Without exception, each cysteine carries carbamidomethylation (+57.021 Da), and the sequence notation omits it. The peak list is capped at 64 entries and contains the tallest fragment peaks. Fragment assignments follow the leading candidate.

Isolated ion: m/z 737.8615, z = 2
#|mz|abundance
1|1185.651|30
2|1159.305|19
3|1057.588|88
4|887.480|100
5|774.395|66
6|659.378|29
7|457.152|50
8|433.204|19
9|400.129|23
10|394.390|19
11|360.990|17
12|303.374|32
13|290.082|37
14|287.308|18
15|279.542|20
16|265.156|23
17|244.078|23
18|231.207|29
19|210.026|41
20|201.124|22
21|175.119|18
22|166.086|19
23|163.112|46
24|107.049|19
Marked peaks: 175.12 y1 +R | 433.20 y3 +EE | 659.38 y5 +LI | 774.40 y6 +D | 887.48 y7 +L | 1057.59 y9 +GI | 1185.65 y10 +Q | 290.08 b2 +EC | 400.13 b3-H2O | 457.15 b4-H2O
Best candidate: ECQGILDLIEER
ID confidence: secure
Competing matches: n/a
Elemental formula: C61H103N17O23S
Calculated mass: 1473.7133 Da
Precursor mass error: -3.3 ppm
Intensity explained: 57%
Cleavages seen: 7 of 11
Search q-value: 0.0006
Order taken from the database: E1-C2, G4-I5

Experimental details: Proteolysis was carried out with trypsin. The spectra come from Q Exactive, and fragmentation was by HCD.